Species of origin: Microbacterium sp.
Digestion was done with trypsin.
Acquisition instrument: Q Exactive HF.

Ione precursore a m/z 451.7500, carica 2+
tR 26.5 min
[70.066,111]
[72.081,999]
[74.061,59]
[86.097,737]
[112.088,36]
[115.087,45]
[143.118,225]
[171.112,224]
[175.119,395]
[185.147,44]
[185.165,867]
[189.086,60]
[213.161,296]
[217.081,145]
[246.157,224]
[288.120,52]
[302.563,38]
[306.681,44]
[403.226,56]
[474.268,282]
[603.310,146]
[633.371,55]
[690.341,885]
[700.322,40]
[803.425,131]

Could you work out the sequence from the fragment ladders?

The neutral mass of the precursor (m/z 451.7500, 2+) is 901.485 Da.

Take water plus a proton (19.018) as the start and read the y series from the C-terminus:
y1 175.119: +156.101 = R
y3 403.226: +228.107 = maybe D + L/I, or E + V, or M + P; order not shown
y4 474.268: +71.042 = A
y5 603.310: +129.042 = E
y6 690.341: +87.031 = S
y7 803.425: +113.084 = L/I
Delta (MH+ - last y): 99.07 = V

That gives VLSEA[gap 228.107]R; these steps do not settle the rest. Any L could be I.

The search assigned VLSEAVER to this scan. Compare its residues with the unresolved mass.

The gap of 228.107 is VE, calculated 228.111.
Whole peptide: calculated 901.487 Da, measured 901.485.

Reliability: firm, 99%
Fragment annotation:
- y1, 175.119
- y3, 403.226
- y4, 474.268
- y5, 603.310
- y6, 690.341
- y7, 803.425
- b2, 213.161
- a2, 185.165
- int(AV-28), 143.118
- int(AV), 171.112
- int(SE-28), 189.086
- int(SE), 217.081
- int(SEA), 288.120
- imm. V, 72.081
- imm. L/I, 86.097
- imm. R-17, 112.088